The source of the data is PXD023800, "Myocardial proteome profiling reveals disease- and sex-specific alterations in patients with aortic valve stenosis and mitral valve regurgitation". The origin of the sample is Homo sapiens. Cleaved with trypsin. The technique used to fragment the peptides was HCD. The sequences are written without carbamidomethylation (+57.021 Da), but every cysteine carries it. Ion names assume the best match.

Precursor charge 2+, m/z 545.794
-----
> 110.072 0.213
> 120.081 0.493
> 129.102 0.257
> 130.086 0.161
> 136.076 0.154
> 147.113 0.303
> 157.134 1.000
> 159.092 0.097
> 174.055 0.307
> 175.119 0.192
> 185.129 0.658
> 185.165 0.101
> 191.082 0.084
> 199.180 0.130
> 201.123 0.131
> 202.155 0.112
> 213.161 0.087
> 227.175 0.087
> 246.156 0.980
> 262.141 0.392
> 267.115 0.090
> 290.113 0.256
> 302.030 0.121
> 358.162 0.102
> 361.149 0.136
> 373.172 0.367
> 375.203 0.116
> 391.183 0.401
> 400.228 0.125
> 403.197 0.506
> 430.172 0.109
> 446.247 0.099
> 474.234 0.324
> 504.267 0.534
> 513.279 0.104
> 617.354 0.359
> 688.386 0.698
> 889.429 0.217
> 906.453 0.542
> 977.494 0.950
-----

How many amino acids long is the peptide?
Length: 9 residues.

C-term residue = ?
Lysine, K.

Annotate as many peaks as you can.
147.113 y1
262.141 y2
391.183 y3
504.267 y4
617.354 y5
688.386 y6
906.453 y7
977.494 y8
185.129 b2
403.197 b3
474.234 b4
129.102 y1-H2O
130.086 y1-NH3
373.172 y3-H2O
889.429 y7-NH3
157.134 a2
375.203 a3
199.180 int LI-CO
227.175 int LI
290.113 int AW[+31.9898]
358.162 int IED
361.149 int AW[+31.9898]A
159.092 Imm-W

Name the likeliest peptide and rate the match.
LAW[+31.9898]ALIEDK
Reliability: probable
Close rivals: nothing close

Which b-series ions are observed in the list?
b2, b3 and b4.

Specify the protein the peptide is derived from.
Titin (TTN, Q8WZ42), residues 29024 to 29032.

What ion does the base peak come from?
The m/z 157.134 peak is a2, meaning the first 2 residues (LA), charge 1+, minus CO.

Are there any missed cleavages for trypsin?
Zero missed sites.